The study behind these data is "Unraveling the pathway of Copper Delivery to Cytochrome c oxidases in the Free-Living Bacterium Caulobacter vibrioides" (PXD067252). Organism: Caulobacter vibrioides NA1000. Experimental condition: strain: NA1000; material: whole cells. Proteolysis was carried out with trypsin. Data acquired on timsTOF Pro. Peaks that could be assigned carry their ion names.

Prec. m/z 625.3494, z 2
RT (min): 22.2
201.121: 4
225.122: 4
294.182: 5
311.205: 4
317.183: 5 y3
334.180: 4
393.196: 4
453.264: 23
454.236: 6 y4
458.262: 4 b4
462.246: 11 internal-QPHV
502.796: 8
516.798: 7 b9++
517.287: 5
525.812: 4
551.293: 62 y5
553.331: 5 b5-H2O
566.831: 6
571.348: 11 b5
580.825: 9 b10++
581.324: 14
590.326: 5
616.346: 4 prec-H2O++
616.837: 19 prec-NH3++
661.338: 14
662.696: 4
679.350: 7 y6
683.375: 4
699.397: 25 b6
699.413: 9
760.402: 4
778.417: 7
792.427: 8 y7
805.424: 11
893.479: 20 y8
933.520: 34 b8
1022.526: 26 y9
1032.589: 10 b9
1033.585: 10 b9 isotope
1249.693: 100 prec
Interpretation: KVETLQPHVQA [secure]
Monoisotopic mass: 1248.6826 Da
Error: +1.3 ppm
Bonds covered: 9 of 10
Species: Caulobacter vibrioides
Neutral mass: 1248.684 Da